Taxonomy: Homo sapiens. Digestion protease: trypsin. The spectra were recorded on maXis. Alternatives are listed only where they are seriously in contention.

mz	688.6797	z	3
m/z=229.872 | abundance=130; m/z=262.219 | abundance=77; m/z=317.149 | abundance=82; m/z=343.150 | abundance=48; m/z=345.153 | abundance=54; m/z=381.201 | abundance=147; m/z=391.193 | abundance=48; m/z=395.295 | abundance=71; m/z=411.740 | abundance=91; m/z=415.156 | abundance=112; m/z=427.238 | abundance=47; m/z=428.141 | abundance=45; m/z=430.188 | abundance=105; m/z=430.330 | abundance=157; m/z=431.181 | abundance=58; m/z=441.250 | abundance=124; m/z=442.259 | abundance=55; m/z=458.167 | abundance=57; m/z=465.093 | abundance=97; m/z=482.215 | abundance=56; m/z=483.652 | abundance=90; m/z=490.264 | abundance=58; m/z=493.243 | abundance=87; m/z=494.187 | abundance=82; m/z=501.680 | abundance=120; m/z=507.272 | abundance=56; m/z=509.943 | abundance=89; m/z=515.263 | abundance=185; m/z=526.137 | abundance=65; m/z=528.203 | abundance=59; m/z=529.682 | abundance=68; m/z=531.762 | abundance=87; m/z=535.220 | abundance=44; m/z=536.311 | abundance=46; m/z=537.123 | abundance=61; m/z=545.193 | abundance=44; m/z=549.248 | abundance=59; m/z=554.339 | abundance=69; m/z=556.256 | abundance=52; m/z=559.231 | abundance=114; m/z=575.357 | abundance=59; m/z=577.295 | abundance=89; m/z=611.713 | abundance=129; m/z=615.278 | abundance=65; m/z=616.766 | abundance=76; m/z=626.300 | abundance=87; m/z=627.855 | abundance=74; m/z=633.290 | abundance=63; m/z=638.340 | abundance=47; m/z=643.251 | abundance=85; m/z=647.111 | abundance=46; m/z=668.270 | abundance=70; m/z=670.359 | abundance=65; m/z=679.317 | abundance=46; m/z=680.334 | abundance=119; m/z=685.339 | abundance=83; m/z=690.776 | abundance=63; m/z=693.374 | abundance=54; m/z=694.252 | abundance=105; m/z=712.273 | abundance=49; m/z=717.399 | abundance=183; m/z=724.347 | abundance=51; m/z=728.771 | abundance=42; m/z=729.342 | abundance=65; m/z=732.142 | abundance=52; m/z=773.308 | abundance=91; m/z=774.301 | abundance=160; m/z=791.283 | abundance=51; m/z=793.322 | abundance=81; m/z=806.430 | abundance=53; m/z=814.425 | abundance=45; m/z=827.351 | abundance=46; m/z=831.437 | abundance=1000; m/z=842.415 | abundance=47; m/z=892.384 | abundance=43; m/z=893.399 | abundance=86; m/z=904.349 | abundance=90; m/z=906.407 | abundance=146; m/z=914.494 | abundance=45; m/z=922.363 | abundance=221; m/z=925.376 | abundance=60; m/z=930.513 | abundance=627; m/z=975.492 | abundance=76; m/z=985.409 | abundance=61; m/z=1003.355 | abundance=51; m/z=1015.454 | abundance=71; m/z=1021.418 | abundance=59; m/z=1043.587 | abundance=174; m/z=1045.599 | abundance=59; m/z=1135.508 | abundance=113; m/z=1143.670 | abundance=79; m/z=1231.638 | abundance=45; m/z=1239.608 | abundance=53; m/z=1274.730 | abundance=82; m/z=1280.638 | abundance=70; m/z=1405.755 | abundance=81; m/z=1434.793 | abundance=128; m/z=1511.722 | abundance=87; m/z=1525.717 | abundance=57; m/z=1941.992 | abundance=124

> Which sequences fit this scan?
{"DLDSQTMMVLVNYIFFK": "99%"}

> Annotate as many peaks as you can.
431.181 b4; 441.250 y3; 490.264 int LVNY; 554.339 y4; 559.231 b5; 643.251 b6-NH3; 717.399 y5; 773.308 b7-H2O; 774.301 b7-NH3; 814.425 y6-NH3; 831.437 y6; 904.349 b8-H2O; 922.363 b8; 930.513 y7; 1021.418 b9; 1043.587 y8

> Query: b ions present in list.
b4, b5, b8 and b9.

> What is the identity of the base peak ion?
m/z 831.437 is y6: the last 6 residues (NYIFFK), charge 1+.

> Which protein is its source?
Alpha-1-antichymotrypsin (SERPINA3, P01011), residues 198 to 214.

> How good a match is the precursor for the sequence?
That is an error of +3.1 ppm, since the calculated m/z is 688.6775.